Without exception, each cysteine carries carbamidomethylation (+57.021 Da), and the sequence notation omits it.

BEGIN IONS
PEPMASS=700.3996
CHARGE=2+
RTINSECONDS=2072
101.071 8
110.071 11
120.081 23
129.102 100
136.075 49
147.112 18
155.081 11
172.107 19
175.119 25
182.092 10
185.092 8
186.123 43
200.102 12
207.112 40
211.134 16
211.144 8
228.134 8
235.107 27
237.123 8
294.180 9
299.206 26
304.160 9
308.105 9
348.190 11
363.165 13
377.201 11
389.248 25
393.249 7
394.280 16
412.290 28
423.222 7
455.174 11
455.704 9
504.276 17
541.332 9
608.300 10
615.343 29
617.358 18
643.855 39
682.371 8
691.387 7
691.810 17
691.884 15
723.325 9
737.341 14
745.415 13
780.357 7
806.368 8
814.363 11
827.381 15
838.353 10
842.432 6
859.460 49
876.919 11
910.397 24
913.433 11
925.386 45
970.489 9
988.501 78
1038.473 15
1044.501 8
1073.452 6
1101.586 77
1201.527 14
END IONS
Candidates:
1) IGKLENQIDTLR [firm]
Error: +1.1 ppm | Intensity explained: 40% | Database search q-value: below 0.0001 | From protein: Major antigen-like (LOC116302485, A0A6P8ILG1) | Protein positions: 950-961 | Precursor neutral mass: 1398.785 Da
Interpreted peaks:
- immonium Q, 101.071
- y1, 175.119
- b3, 299.206
- y3, 389.248
- b4-H2O, 394.280
- b4, 412.290
- y4, 504.276
- b5, 541.332
- y10²⁺, 615.343
- y5, 617.358
- y11²⁺, 643.855
- prec-H2O²⁺, 691.387
- prec-NH3²⁺, 691.884
- y6, 745.415
- y7-NH3, 842.432
- y7, 859.460
- y8-H2O, 970.489
- y8, 988.501
- y9, 1101.586

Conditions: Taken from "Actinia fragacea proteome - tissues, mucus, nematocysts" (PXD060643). Sample origin: Actinia fragacea. Digestion of the proteins employed trypsin. Acquisition was done on Q Exactive HF.